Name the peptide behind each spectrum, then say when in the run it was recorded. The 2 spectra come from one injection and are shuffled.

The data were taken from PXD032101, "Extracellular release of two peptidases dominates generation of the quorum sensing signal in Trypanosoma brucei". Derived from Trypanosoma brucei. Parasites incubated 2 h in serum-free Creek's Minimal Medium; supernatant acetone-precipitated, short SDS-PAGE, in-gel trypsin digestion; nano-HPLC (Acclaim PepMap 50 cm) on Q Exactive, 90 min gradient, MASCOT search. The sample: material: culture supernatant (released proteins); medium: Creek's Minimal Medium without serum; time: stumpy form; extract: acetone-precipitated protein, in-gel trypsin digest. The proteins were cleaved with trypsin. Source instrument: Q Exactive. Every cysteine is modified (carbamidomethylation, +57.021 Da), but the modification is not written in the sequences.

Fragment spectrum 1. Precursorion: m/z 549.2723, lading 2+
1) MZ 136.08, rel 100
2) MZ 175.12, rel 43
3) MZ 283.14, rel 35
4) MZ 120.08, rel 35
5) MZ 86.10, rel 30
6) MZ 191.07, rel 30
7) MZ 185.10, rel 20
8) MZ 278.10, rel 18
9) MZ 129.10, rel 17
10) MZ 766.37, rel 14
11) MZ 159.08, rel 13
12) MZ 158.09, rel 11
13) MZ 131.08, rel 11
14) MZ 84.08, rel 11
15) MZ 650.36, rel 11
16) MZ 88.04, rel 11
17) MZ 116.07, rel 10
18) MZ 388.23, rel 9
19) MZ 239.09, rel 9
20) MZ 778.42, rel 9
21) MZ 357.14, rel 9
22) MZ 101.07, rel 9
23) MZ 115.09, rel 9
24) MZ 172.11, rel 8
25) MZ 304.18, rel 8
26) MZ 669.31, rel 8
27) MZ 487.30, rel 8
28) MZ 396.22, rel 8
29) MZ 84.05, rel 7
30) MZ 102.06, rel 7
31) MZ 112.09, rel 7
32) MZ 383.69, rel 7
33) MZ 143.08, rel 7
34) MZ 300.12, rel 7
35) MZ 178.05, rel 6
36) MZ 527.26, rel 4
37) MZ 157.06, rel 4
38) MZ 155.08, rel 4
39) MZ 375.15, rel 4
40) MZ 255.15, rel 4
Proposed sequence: [Formyl]-RFPTYTER (confidence 0.85)
Annotated peaks:
imm(E-H2O)	84.05
imm(E)	102.06
imm(R-NH3)	112.09
imm(F)	120.08
imm(Y)	136.08
y1-NH3	158.09
y1	175.12
b1	185.10
a2	304.18
y6 2+	383.69
y6	766.37
RT: 46.5 min

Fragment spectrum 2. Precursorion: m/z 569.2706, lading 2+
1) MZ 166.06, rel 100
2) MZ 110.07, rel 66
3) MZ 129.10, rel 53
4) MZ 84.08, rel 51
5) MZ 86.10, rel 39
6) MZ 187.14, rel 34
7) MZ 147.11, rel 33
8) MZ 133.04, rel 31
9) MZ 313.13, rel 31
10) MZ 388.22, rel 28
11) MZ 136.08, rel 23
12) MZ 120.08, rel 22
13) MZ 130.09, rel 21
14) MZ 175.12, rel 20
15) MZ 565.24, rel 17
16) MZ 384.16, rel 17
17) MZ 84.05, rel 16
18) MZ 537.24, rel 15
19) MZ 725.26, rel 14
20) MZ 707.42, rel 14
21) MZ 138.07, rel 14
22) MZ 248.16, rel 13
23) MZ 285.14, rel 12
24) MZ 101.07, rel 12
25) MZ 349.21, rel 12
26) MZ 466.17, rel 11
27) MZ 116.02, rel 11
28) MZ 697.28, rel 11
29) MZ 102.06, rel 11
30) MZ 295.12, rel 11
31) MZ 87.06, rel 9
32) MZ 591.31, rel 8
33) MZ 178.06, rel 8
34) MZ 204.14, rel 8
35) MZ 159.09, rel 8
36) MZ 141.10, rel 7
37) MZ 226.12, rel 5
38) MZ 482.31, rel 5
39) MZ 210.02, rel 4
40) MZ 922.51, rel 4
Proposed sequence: [Formyl]-HFAYGNATTK (confidence 0.90)
Annotated peaks:
imm(K-NH3)	84.08
imm(N)	87.06
imm(H)	110.07
imm(F)	120.08
y1-H2O	129.10
y1-NH3	130.09
imm(Y)	136.08
a1	138.07
y1	147.11
b1	166.06
y2	248.16
a2	285.14
b2-H2O	295.12
b2	313.13
y3	349.21
b3	384.16
y6	591.31
RT: 38.0 min